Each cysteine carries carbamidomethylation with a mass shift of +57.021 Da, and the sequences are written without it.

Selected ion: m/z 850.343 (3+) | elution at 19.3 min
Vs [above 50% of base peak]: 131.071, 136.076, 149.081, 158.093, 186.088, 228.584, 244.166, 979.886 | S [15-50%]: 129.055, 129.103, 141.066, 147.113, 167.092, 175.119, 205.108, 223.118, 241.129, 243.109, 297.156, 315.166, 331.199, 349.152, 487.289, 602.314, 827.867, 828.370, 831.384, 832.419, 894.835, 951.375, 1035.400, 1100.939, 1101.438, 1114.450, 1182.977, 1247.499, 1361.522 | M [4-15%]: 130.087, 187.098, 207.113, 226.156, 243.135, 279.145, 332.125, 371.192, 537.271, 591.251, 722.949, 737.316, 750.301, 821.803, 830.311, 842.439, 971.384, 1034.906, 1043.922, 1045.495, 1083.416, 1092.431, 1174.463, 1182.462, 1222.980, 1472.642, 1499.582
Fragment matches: y1-H2O at 129.103, y1-NH3 at 130.087, Y immonium at 136.076, y1 at 147.113, a2 at 158.093, b2 at 186.088, y2-H2O at 226.156, internal NQ at 243.109, internal LE at 243.135, y2 at 244.166, y3 at 331.199, b3-NH3 at 332.125, b3 at 349.152, y5 at 487.289, b5 at 591.251, y6 at 602.314, y15 2+ at 750.301, y16-NH3 2+ at 821.803, y16 2+ at 830.311, y9 at 831.384, y17 2+ at 894.835, y18 2+ at 951.375, y19-NH3 2+ at 971.384, y19 2+ at 979.886, y20-H2O 2+ at 1034.906, y20-NH3 2+ at 1035.400, y20 2+ at 1043.922, y21-NH3 2+ at 1092.431, y21 2+ at 1100.939, y21 2+ iso1 at 1101.438, y22 2+ at 1182.462, y13 at 1247.499, y15 at 1499.582
Likeliest peptide: NAYNQGLECDHGDDEGGDDGVSPK
Probability correct: 0.99
Mods: only the fixed ones
Calculated monoisotopic mass: 2548.0045 Da
Bonds covered: 15 of 23
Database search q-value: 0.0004
Protein: Inositol 1,4,5-trisphosphate-gated calcium channel ITPR2 (ITPR2, Q14571)
Taxon: Homo sapiens
Measured neutral mass: 2548.007 Da

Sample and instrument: Organism of origin: Homo sapiens. Recorded for this sample: material: stress granule immunoprecipitate; genotype: FUS wild type; treatment: anti-GFP pull-down (GFP-G3BP1); stress: sodium arsenite 0.5 mM. The peptides result from digestion with trypsin. Fragmentation by HCD; spectra measured on Orbitrap Exploris 480.